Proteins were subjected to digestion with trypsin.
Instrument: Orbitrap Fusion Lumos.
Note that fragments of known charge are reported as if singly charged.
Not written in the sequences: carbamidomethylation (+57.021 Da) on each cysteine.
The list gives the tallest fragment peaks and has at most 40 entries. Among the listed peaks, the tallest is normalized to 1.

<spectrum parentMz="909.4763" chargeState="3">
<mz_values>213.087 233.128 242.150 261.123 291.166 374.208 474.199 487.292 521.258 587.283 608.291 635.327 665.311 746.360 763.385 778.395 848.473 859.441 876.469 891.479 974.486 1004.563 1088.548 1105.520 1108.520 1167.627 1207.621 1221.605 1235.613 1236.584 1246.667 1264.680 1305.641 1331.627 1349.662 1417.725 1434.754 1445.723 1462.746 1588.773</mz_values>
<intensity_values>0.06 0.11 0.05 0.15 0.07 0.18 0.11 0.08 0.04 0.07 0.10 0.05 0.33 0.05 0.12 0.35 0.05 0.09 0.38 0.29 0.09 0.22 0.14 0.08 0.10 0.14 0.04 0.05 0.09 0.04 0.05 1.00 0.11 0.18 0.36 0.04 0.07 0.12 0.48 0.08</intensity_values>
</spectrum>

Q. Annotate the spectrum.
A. 213.087 internal PD | 233.128 internal PY-28 | 242.150 b2 | 261.123 internal PY | 291.166 y3 | 374.208 internal LPY | 474.199 internal PDFN | 487.292 internal LPYL | 521.258 y5 | 587.283 internal PDFNL | 608.291 y6 | 665.311 y7 | 746.360 b7-17 | 763.385 b7 | 778.395 y8 | 848.473 a8 | 859.441 b8-17 | 876.469 b8 | 891.479 y9 | 1004.563 y10 | 1088.548 b10 | 1167.627 y11 | 1207.621 a11 | 1235.613 b11 | 1246.667 y12-18 | 1264.680 y12 | 1349.662 b12 | 1434.754 a13 | 1445.723 b13-17 | 1462.746 b13

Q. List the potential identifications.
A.
- IQGVNHNLPDFNLPYLLLGSTESGK (99%)

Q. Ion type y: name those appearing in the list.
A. y3, y5, y6, y7, y8, y9, y10, y11 and y12.